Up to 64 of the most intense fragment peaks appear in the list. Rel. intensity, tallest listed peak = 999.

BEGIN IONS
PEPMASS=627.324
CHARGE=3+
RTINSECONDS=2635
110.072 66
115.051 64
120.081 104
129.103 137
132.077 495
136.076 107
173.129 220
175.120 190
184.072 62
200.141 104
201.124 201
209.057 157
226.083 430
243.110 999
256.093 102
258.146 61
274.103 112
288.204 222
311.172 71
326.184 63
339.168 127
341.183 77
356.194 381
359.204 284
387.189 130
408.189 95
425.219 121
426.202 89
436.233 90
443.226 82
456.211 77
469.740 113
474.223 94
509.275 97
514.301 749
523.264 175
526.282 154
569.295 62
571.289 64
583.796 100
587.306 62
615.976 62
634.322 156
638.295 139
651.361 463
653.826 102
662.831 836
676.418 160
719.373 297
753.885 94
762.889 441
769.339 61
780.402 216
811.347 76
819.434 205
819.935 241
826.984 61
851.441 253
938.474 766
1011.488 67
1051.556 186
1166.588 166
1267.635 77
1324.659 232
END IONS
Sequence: NQLSIGTDISAQ[Deamidated]HPELR (99%)
Molecular formula: C79H130N24O29
Explained intensity: 75%
Backbone bonds with an ion: 14 of 16
Protein match: Secernin-2 (SCRN2, Q96FV2)
Location: 193-209
Organism: Homo sapiens
Observed mass: 1878.950 Da
Order not fixed by the main ion series: N1-Q2, P14-E15
Annotation: 175.120 (y(1)), 288.204 (y(2)), 514.301 (y(4)), 651.361 (y(5)), 326.184 (y(5)^2), 780.402 (y(6)), 851.441 (y(7)), 938.474 (y(8)), 469.740 (y(8)^2), 1051.556 (y(9)), 526.282 (y(9)^2), 1166.588 (y(10)), 583.796 (y(10)^2), 1267.635 (y(11)), 634.322 (y(11)^2), 1324.659 (y(12)), 662.831 (y(12)^2), 719.373 (y(13)^2), 762.889 (y(14)^2), 819.434 (y(15)^2), 243.110 (b(2)), 356.194 (b(3)), 443.226 (b(4)), 653.826 (y(12)-18^2), 753.885 (y(14)-18^2), 226.083 (b(2)-17), 339.168 (b(3)-17), 425.219 (b(4)-18), 426.202 (b(4)-17), 173.129 (int(LS-28)), 201.124 (int(LS)), 256.093 (int(GTD-18)), 258.146 (int(SIG)), 274.103 (int(GTD)), 387.189 (int(IGTD)), 110.072 (H immonium), 819.935 (y(15)^2+i)

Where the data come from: Taxon: Homo sapiens. Fragmentation technique: HCD.